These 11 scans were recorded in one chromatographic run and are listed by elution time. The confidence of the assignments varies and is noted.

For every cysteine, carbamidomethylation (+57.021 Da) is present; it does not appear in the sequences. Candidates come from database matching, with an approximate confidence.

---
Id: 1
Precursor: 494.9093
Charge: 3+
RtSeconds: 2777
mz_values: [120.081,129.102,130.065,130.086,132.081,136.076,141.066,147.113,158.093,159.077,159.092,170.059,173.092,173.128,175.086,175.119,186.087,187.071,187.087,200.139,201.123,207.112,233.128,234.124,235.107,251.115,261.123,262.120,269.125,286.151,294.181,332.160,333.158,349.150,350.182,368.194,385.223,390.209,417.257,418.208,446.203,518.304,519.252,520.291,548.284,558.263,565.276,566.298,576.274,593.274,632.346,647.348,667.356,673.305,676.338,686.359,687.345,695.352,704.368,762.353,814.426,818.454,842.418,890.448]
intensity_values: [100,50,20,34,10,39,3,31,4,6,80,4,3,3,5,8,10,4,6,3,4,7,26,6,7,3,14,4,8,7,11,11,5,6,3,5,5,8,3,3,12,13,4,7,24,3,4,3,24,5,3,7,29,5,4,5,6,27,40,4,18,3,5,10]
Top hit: PYANFWGETNRK
Confidence in the match: confident, 99%
Peak identities: {"120.081": "immonium F", "129.102": "y1-H2O", "130.086": "y1-NH3", "136.076": "immonium Y", "147.113": "y1", "158.093": "internal-AN-CO", "159.077": "internal-GE-CO", "159.092": "immonium W", "186.087": "internal-AN", "187.071": "internal-GE", "207.112": "internal-YA-CO", "233.128": "a2", "234.124": "internal-NF-CO", "235.107": "internal-YA", "261.123": "b2", "262.120": "internal-NF", "332.160": "b3", "333.158": "internal-ANF", "349.150": "internal-YAN", "417.257": "y3", "418.208": "a4", "446.203": "b4", "518.304": "y4", "565.276": "a5", "593.274": "b5", "647.348": "y5", "686.359": "y6-H2O", "687.345": "y6-NH3", "704.368": "y6", "890.448": "y7"}

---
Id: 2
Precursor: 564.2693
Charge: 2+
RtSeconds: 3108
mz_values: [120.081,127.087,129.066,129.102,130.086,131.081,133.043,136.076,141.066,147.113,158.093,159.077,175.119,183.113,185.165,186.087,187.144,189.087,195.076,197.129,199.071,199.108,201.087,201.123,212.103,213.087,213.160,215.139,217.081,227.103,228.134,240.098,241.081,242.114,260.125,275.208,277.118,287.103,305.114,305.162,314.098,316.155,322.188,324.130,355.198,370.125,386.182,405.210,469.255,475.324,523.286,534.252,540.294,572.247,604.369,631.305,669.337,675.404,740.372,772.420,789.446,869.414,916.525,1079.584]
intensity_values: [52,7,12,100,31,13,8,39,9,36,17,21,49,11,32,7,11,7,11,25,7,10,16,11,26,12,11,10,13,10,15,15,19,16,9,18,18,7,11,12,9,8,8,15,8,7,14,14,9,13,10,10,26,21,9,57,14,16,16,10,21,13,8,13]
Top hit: QEEAEAFFR with an M+1 precursor
Confidence in the match: fairly confident, 90%
Peak identities: {"120.081": "immonium F", "158.093": "y1-NH3", "175.119": "y1", "240.098": "b2-H2O", "241.081": "b2-NH3", "305.162": "y2-NH3", "322.188": "y2", "370.125": "b3-NH3", "469.255": "y3", "540.294": "y4", "669.337": "y5", "740.372": "y6", "869.414": "y7"}

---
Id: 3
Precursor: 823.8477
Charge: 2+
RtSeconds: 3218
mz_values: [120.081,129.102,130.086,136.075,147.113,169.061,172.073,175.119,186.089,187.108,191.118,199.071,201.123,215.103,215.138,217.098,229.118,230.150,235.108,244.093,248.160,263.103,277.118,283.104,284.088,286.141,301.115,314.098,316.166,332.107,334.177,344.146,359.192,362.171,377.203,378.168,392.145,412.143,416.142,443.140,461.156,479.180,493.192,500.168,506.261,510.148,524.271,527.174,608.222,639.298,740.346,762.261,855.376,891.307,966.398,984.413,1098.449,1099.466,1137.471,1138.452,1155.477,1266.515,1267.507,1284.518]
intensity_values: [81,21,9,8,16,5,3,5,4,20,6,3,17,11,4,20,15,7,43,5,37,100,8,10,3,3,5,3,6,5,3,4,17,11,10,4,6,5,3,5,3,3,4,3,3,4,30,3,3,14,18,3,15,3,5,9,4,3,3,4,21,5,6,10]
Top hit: FDVEGNEDTDFETK with an M+1 precursor
Confidence in the match: confident, 99%
Peak identities: {"120.081": "immonium F", "129.102": "y1-H2O", "130.086": "y1-NH3", "147.113": "y1", "172.073": "internal-GN", "187.108": "internal-DV-CO", "201.123": "internal-VE-CO", "215.103": "internal-DV", "229.118": "internal-VE", "230.150": "y2-H2O", "235.108": "a2", "244.093": "internal-NE", "248.160": "y2", "263.103": "b2", "277.118": "internal-FE", "283.104": "internal-EGN-H2O", "286.141": "internal-VEG", "301.115": "internal-EGN", "314.098": "internal-DTD-H2O", "332.107": "internal-DTD", "334.177": "a3", "344.146": "internal-DVE", "359.192": "y3-H2O", "362.171": "b3", "377.203": "y3", "378.168": "internal-FET", "392.145": "internal-DFE", "416.142": "internal-GNED", "479.180": "internal-DTDF", "493.192": "internal-TDFE", "506.261": "y4-H2O", "524.271": "y4", "639.298": "y5", "740.346": "y6", "855.376": "y7", "966.398": "y8-H2O", "984.413": "y8", "1098.449": "y9", "1137.471": "y10-H2O", "1138.452": "y10-NH3", "1155.477": "y10", "1266.515": "y11-H2O", "1267.507": "y11-H2O isotope", "1284.518": "y11"}

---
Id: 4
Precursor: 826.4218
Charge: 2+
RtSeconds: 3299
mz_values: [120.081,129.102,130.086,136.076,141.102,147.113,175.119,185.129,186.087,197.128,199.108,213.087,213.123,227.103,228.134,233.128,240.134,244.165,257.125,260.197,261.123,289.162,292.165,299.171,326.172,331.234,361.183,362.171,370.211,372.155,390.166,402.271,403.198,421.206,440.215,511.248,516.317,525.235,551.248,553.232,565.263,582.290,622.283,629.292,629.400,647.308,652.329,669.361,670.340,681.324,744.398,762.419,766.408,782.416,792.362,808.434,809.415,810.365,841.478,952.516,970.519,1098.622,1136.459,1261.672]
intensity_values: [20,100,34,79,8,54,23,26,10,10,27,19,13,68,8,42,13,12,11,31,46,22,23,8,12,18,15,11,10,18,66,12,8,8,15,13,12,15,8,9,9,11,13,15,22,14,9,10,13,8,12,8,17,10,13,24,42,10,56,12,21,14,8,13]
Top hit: YPEYKEPDLNAALK with an M+1 precursor
Confidence in the match: confident, 99%
Peak identities: {"129.102": "y1-H2O", "130.086": "y1-NH3", "136.076": "immonium Y", "147.113": "y1", "185.129": "internal-AL", "186.087": "internal-NA", "199.108": "internal-PE-CO", "213.087": "internal-PD", "227.103": "internal-PE", "228.134": "internal-LN", "233.128": "a2", "257.125": "internal-NAA", "260.197": "y2", "261.123": "b2", "292.165": "internal-YK", "299.171": "internal-LNA", "326.172": "internal-PDL", "331.234": "y3", "362.171": "a3", "370.211": "internal-LNAA", "372.155": "b3-H2O", "390.166": "b3", "402.271": "y4", "403.198": "internal-EYK-H2O", "421.206": "internal-EYK", "440.215": "internal-PDLN", "511.248": "internal-PDLNA", "516.317": "y5", "525.235": "a4", "553.232": "b4", "582.290": "internal-PDLNAA", "629.400": "y6", "647.308": "internal-PEYKE", "681.324": "b5", "744.398": "y13^2+", "792.362": "b6-H2O", "810.365": "b6", "841.478": "y8", "952.516": "y9-H2O", "970.519": "y9", "1098.622": "y10", "1261.672": "y11"}

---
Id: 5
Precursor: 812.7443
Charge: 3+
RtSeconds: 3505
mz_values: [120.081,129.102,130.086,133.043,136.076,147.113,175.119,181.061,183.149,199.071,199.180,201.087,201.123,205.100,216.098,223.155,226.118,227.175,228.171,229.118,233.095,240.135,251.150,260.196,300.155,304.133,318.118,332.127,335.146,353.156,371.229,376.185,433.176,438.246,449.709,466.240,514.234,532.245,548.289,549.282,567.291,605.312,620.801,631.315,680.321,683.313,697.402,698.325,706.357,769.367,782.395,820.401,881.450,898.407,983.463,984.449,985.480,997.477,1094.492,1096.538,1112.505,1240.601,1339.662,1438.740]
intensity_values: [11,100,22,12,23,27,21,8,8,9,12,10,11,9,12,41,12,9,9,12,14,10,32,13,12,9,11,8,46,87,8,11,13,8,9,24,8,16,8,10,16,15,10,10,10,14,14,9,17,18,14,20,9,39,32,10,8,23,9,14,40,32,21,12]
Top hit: SQHITMAEVVVKEYNTGCQIK with an M+1 precursor
Confidence in the match: confident, 99%
Peak identities: {"129.102": "y1-H2O", "130.086": "y1-NH3", "133.043": "immonium C(cam)", "136.076": "immonium Y", "147.113": "y1", "199.071": "b2-NH3", "201.087": "internal-AE", "201.123": "internal-EV-CO", "205.100": "internal-TM-CO", "216.098": "b2", "223.155": "internal-HI-CO", "228.171": "internal-VK", "229.118": "internal-EV", "233.095": "internal-TM", "251.150": "internal-HI", "260.196": "y2", "300.155": "internal-AEV", "304.133": "internal-TMA", "332.127": "internal-MAE", "335.146": "b3-H2O", "353.156": "b3", "371.229": "y3-NH3", "376.185": "b7-H2O^2+", "433.176": "internal-TMAE", "438.246": "a4", "449.709": "b8^2+", "466.240": "b4", "548.289": "y4", "549.282": "b5-H2O", "567.291": "b5", "605.312": "y5", "620.801": "y10^2+", "680.321": "b6-H2O", "698.325": "b6", "706.357": "y6", "769.367": "b7", "820.401": "y7", "898.407": "b8", "983.463": "y8", "985.480": "y17^2+", "997.477": "b9", "1094.492": "y9-H2O", "1096.538": "b10", "1112.505": "y9", "1240.601": "y10", "1339.662": "y11", "1438.740": "y12"}

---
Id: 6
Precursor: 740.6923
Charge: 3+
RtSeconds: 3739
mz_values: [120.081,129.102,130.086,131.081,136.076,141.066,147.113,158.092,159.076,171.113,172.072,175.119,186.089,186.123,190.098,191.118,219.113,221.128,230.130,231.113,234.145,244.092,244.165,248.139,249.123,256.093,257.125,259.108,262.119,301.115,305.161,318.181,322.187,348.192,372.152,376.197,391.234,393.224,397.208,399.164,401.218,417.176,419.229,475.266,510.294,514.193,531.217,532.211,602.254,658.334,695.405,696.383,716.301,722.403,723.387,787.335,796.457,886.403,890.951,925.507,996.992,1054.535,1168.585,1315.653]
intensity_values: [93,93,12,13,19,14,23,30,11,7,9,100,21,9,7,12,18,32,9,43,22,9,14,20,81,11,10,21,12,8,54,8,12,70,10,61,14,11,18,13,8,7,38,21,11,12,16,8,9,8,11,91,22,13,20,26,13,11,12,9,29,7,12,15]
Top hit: QFGTDANAVFNEETGKIYSK with an M+1 precursor
Confidence in the match: confident, 99%
Peak identities: {"120.081": "immonium F", "129.102": "y1-H2O", "130.086": "y1-NH3", "136.076": "immonium Y", "147.113": "y1", "234.145": "y2", "248.139": "a2", "257.125": "internal-ANA", "259.108": "b2-NH3", "301.115": "internal-DAN", "305.161": "a3", "318.181": "internal-AVF", "372.152": "internal-DANA", "397.208": "y3", "417.176": "b4-NH3", "510.294": "y4", "531.217": "b5-H2O", "602.254": "b6-H2O", "658.334": "y11^2+", "695.405": "y6", "716.301": "b7-H2O", "787.335": "b8-H2O", "796.457": "y7", "886.403": "b9-H2O", "925.507": "y8", "1054.535": "y9", "1168.585": "y10", "1315.653": "y11"}

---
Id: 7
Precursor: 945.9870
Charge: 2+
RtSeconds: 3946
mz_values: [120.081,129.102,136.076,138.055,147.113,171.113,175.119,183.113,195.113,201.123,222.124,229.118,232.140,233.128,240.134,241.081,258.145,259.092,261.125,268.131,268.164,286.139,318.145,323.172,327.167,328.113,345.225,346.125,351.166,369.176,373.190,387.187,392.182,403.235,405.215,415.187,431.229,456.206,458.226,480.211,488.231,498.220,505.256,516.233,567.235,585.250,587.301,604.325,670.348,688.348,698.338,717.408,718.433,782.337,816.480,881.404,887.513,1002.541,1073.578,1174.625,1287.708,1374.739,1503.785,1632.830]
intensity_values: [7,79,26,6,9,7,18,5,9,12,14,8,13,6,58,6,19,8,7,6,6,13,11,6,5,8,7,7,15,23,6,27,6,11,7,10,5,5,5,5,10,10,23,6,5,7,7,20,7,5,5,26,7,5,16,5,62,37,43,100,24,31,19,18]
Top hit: EKEESITADAVIVCIGR with an M+1 precursor
Confidence in the match: confident, 99%
Peak identities: {"171.113": "internal-AV", "175.119": "y1", "183.113": "internal-SI-H2O", "201.123": "internal-SI", "232.140": "y2", "240.134": "b2-H2O", "241.081": "internal-EE-H2O", "258.145": "b2", "259.092": "internal-EE", "286.139": "internal-DAV", "328.113": "internal-EES-H2O", "345.225": "y3", "346.125": "internal-EES", "369.176": "b3-H2O", "373.190": "internal-IVC", "387.187": "b3", "488.231": "y4-NH3", "498.220": "b4-H2O", "505.256": "y4", "516.233": "b4", "585.250": "b5-H2O", "587.301": "y5-NH3", "604.325": "y5", "698.338": "b6-H2O", "717.408": "y6", "816.480": "y7", "887.513": "y8", "1002.541": "y9", "1073.578": "y10", "1174.625": "y11", "1287.708": "y12", "1374.739": "y13", "1503.785": "y14", "1632.830": "y15"}

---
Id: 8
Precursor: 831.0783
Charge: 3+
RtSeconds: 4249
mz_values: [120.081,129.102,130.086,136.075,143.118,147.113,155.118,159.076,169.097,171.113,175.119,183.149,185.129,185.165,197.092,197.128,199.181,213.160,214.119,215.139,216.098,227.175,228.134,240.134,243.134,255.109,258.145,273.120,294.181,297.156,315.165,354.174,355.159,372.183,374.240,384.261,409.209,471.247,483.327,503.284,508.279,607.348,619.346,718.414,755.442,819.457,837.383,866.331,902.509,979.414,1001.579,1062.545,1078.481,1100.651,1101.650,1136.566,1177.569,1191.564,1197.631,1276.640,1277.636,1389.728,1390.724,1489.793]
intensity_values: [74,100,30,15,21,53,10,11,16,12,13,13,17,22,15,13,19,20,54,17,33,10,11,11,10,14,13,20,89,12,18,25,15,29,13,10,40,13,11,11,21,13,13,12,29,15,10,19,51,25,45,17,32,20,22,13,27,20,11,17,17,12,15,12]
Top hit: VNTGVGIGDTDSLHEQM[+15.9949]IVVDFK with an M+1 precursor
Confidence in the match: fairly confident, 90%
Peak identities: {"120.081": "immonium F", "129.102": "y1-H2O", "130.086": "y1-NH3", "147.113": "y1", "197.092": "b2-NH3", "214.119": "b2", "228.134": "internal-GIG", "240.134": "internal-TGV-H2O", "255.109": "internal-NTG-H2O", "258.145": "internal-TGV", "273.120": "internal-NTG", "294.181": "y2", "297.156": "b3-H2O", "315.165": "b3", "354.174": "b4-H2O", "355.159": "b4-NH3", "372.183": "b4", "409.209": "y3", "471.247": "b5", "508.279": "y4", "607.348": "y5", "1197.631": "y10-CH4SO"}

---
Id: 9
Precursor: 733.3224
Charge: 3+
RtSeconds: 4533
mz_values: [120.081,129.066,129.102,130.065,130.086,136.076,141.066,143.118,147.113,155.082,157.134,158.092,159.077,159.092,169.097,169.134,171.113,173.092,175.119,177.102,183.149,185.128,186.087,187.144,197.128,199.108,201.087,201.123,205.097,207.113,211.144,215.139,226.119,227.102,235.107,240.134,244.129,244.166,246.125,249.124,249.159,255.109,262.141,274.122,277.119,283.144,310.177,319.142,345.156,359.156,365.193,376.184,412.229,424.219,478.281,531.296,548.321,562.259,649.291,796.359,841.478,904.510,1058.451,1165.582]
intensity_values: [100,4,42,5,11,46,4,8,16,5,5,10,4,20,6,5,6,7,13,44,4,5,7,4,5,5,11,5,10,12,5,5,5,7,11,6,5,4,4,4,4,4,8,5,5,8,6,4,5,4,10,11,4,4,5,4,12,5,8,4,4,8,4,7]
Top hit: GFNASFEEEKDFFSWNDK with an M+1 precursor
Confidence in the match: confident, 99%
Peak identities: {"120.081": "immonium F", "129.102": "y1-H2O", "130.086": "y1-NH3", "141.066": "internal-AS-H2O", "147.113": "y1", "158.092": "internal-NA-CO", "159.077": "internal-AS", "159.092": "immonium W", "177.102": "a2", "186.087": "internal-NA", "205.097": "b2", "207.113": "internal-SF-CO", "235.107": "internal-SF", "244.129": "y2-H2O", "249.124": "internal-FE-CO", "262.141": "y2", "277.119": "internal-FE", "319.142": "b3", "359.156": "y3-NH3", "376.184": "y3", "562.259": "y4", "649.291": "y5", "796.359": "y6", "1058.451": "y8"}

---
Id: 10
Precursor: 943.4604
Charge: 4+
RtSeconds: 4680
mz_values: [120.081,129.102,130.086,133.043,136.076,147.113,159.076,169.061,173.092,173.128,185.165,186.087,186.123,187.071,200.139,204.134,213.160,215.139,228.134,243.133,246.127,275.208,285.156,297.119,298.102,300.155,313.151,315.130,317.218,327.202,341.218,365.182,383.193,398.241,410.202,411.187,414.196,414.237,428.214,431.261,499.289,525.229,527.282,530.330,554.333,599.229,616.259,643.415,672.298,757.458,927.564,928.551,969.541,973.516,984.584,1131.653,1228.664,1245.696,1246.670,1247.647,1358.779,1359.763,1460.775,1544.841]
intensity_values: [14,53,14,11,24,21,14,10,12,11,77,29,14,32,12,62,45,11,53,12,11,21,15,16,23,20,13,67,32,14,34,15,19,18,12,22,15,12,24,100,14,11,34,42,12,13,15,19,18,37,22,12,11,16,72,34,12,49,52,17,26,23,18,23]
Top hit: GEESNVYSLEGEGTCLVATAEITLGGYHSDEIIKK with an M+1 precursor
Confidence in the match: tentative, 60%
Other contenders: none of these (tentative, 40%)
Peak identities: {"129.102": "y1-H2O", "130.086": "y1-NH3", "133.043": "immonium C(cam)", "136.076": "immonium Y", "147.113": "y1", "159.076": "a2", "169.061": "b2-H2O", "187.071": "b2", "275.208": "y2", "298.102": "b3-H2O", "599.229": "b6-NH3", "616.259": "b6", "969.541": "y8", "973.516": "y18^2+", "1460.775": "y13"}

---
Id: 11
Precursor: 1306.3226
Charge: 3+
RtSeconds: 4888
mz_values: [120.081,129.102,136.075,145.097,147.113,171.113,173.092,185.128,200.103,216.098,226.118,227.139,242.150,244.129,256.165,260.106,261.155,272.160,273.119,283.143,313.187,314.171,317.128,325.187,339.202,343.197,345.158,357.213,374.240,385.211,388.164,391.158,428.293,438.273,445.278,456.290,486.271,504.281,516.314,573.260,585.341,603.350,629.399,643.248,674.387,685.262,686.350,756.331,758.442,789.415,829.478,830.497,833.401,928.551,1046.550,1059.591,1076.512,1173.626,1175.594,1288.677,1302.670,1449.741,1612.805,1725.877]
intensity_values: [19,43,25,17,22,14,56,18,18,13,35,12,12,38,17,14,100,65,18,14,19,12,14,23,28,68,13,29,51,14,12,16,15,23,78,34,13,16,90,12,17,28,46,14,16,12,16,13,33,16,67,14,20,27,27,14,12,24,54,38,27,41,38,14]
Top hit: TAVALFADKEEIGSVGNTGMQALYFENMVAEIAALNK with an M+1 precursor
Confidence in the match: fairly confident, 95%
Peak identities: {"120.081": "immonium F", "129.102": "y1-H2O", "136.075": "immonium Y", "145.097": "a2", "147.113": "y1", "171.113": "internal-AV", "173.092": "b2", "185.128": "internal-AL", "200.103": "internal-QA", "216.098": "internal-NT", "242.150": "internal-AVA", "244.129": "y2-NH3", "256.165": "internal-IAA", "260.106": "internal-MQ", "261.155": "y2", "272.160": "b3", "273.119": "internal-GNT", "313.187": "internal-QAL", "314.171": "internal-AEI", "317.128": "internal-GMQ", "325.187": "b4-H2O", "343.197": "b4", "345.158": "internal-NMV", "357.213": "y3-NH3", "374.240": "y3", "385.211": "internal-AEIA", "388.164": "internal-GMQA", "391.158": "internal-FEN", "438.273": "b5-H2O", "445.278": "y4", "516.314": "y5", "585.341": "b6-H2O", "603.350": "b6", "629.399": "y6", "674.387": "b7", "758.442": "y7", "789.415": "b8", "829.478": "y8", "928.551": "y9", "1046.550": "b10", "1059.591": "y10", "1173.626": "y11", "1175.594": "b11", "1288.677": "b12", "1302.670": "y12", "1449.741": "y13", "1612.805": "y14", "1725.877": "y15"}

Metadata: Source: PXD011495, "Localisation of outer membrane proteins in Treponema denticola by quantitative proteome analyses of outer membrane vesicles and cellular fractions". organism=Treponema denticola ATCC 35405. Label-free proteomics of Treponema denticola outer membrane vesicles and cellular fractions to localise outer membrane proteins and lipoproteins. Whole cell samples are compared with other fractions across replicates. Sample conditions: strain: ATCC 35405. Protease for the digest: trypsin. The spectra were recorded on Q Exactive.